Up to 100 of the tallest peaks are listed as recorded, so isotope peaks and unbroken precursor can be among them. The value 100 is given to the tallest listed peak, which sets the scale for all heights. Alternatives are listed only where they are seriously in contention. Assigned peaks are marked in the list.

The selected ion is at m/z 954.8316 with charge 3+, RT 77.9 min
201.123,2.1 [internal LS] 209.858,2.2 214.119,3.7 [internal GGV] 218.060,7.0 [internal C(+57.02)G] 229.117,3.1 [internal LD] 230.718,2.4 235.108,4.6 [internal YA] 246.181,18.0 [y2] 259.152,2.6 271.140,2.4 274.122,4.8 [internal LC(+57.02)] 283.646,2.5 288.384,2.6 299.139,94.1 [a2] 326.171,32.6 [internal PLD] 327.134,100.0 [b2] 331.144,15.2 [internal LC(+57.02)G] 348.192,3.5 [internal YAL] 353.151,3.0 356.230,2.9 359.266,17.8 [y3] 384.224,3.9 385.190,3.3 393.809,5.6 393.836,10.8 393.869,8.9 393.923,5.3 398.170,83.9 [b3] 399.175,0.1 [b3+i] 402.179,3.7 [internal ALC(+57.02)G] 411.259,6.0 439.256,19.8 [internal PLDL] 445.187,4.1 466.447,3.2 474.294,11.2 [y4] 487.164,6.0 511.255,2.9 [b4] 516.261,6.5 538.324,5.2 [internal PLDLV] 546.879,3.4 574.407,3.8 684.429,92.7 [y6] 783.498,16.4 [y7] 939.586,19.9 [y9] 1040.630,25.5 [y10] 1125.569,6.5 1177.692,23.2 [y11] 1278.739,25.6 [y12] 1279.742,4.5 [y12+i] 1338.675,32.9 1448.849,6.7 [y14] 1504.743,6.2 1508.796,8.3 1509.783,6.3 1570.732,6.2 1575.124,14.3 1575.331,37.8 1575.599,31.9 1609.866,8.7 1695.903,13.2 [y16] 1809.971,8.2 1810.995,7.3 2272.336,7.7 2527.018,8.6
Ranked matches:
  YYALC(+57.02)GLGGVLSC(+57.02)GLTHTGVVPLDLVK (99%)
Mods: carbamidomethylation on C5 and carbamidomethylation on C13 | Intensity explained: 70% | Cleavages seen: 14 of 26 | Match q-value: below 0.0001 | Residues the ladder does not order: C5-L11, S12-C13, G14-L15, G19-V20, P22-L23, V26-K27

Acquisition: The biological source of the sample is Schistosoma mansoni. The sample: material: esophageal fragment; time: adult, 45 days after mouse infection. The sample was digested using trypsin.